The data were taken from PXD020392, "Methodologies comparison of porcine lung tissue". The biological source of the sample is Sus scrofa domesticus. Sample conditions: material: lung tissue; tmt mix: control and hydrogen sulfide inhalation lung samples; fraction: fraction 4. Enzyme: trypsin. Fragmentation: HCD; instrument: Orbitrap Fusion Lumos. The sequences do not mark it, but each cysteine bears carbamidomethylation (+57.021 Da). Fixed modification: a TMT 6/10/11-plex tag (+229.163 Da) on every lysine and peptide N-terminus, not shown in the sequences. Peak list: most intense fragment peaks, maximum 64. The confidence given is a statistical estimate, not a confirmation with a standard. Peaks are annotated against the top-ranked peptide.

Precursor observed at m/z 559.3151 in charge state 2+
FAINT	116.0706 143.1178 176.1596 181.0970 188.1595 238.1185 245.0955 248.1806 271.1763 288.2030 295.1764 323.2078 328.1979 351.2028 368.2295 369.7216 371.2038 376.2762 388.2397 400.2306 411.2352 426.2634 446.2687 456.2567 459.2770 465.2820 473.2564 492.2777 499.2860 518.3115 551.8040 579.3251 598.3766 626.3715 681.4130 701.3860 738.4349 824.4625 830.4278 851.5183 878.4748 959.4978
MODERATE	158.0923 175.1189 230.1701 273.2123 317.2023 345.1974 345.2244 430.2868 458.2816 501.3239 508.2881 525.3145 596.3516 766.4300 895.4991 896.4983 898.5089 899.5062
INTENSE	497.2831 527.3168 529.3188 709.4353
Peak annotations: y1-NH3 158.0923 | y1 175.1189 | whole tag 230.1701 | y4-NH3²⁺ 238.1185 | y2-NH3 271.1763 | y2 288.2030 | a1 317.2023 | y3-NH3 328.1979 | b1 345.1974 | y3 345.2244 | a2 430.2868 | b2 458.2816 | a3 501.3239 | y5-CH4SO 525.3145 | precursor-CH4SO²⁺ 527.3168 | b3 529.3188 | y6-CH4SO 596.3516 | a4 598.3766 | b4 626.3715 | y7-CH4SO 709.4353 | b6-CH4SO 766.4300 | b6 830.4278
Shortlist:
1. DLAPM[+15.9949]GIR (firm)
Mods: oxidation on M5
Elemental formula: C45[13C]4H85N12[15N]O14S
Calculated mass: 1116.6164 Da
Error: -0.7 ppm
Cleavages seen: 7 of 7
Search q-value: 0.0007
Protein's organism: Sus scrofa